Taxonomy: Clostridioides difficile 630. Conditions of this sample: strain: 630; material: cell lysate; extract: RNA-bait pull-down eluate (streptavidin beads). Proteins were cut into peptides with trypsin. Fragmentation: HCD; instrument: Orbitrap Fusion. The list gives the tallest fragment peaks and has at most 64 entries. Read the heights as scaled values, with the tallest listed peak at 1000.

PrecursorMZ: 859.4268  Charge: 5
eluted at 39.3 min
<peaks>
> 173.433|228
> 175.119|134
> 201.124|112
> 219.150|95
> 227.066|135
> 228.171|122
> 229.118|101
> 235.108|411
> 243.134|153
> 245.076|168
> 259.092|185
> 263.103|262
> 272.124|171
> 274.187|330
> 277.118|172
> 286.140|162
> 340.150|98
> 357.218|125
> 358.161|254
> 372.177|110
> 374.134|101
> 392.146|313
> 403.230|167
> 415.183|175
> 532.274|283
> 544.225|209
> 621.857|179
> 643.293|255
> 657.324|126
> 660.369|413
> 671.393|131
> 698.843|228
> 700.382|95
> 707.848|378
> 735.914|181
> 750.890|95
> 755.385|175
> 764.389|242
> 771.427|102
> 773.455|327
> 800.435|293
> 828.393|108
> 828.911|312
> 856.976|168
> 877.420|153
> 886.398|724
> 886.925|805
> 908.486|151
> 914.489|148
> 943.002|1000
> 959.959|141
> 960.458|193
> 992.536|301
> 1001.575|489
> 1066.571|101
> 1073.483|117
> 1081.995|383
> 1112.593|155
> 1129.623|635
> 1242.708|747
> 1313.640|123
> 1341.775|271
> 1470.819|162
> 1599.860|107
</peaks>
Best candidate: VKEETLAHFEETLEDFEDFVGDIEEVLQDIIKEEVR - 99%
Precursor mass error: +1.8 ppm; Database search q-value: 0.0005; Protein match: Polyribonucleotide nucleotidyltransferase (pnp, Q18BI4); Protein positions: 273-308
What each peak is:
* 175.12 = y1
* 201.12 = int(DI-CO)
* 227.07 = int(ED-H2O)
* 228.17 = b2
* 229.12 = int(DI)
* 235.11 = int(DF-CO)
* 243.13 = int(LE)
* 245.08 = int(ED)
* 259.09 = int(EE)
* 263.10 = int(DF)
* 272.12 = int(VGD)
* 274.19 = y2
* 277.12 = int(FE)
* 286.14 = int(GDI)
* 340.15 = int(LED-H2O)
* 357.22 = b3
* 358.16 = int(LED)
* 372.18 = int(IEE)
* 374.13 = int(EDF-H2O)
* 392.15 = int(EDF)
* 403.23 = y3
* 415.18 = int(GDIE)
* 532.27 = y4
* 621.86 = y10 2+
* 657.32 = b11 2+
* 660.37 = y5
* 671.39 = y11 2+
* 698.84 = b12-H2O 2+
* 707.85 = b12 2+
* 735.91 = y12 2+
* 755.39 = b13-H2O 2+
* 764.39 = b13 2+
* 771.43 = b7
* 773.46 = y6
* 800.44 = y13 2+
* 828.91 = b14 2+
* 856.98 = y14 2+
* 877.42 = b15-H2O 2+
* 908.49 = b8
* 914.49 = y15 2+
* 943.00 = y16 2+
* 959.96 = b16 2+
* 960.46 = b16 2+ M+1
* 992.54 = y17 2+
* 1073.48 = b18-NH3 2+
* 1082.00 = b18 2+
* 1112.59 = y9-NH3
* 1129.62 = y9
* 1242.71 = y10
* 1313.64 = b11
* 1341.78 = y11
* 1470.82 = y12
* 1599.86 = y13